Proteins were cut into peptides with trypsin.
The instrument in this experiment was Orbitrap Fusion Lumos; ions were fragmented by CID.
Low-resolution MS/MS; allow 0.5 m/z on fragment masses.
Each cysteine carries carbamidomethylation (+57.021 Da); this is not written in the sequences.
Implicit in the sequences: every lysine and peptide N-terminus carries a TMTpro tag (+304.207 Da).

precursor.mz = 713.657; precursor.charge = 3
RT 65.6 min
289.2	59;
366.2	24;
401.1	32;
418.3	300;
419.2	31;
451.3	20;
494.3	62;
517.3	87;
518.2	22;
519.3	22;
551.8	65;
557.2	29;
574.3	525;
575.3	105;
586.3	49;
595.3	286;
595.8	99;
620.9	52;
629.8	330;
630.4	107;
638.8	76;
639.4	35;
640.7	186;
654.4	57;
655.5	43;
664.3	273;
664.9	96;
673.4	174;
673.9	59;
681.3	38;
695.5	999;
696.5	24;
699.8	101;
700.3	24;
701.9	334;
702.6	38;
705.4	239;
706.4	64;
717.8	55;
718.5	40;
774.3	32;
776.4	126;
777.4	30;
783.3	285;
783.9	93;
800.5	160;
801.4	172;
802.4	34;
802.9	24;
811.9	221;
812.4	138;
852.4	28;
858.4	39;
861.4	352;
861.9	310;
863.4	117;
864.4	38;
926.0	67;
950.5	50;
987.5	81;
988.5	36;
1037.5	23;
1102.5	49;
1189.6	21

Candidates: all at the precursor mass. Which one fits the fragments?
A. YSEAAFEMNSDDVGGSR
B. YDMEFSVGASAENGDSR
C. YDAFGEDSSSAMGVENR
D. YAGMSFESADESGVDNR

The answer is C. Match counts for b and y ions: 4 for A, 2 for B, 16 for C and 4 for D.

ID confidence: 0.99
Peak labels: 289.2 is y2, 418.3 is y3, 517.3 is y4, 574.3 is y5, 705.4 is y6, 776.4 is y7, 863.4 is y8, 950.5 is y9, 1037.5 is y10, 654.4 is b3, 801.4 is b4, 858.4 is b5, 987.5 is b6, 1102.5 is b7, 1189.6 is b8, 595.3 is b8++, 638.8 is b9++, 717.8 is b11++, 811.9 is b13++, 861.4 is b14++, 926.0 is b15++, 586.3 is b8-H2O++, 629.8 is b9-H2O++, 673.4 is b10-H2O++, 802.9 is b13-H2O++, 852.4 is b14-H2O++, 783.3 is b12++ or b4-H2O, 419.2 is y3 isotope, 518.2 is y4 isotope, 575.3 is y5 isotope, 706.4 is y6 isotope, 777.4 is y7 isotope, 802.4 is b4 isotope, 864.4 is y8 isotope, 988.5 is b6 isotope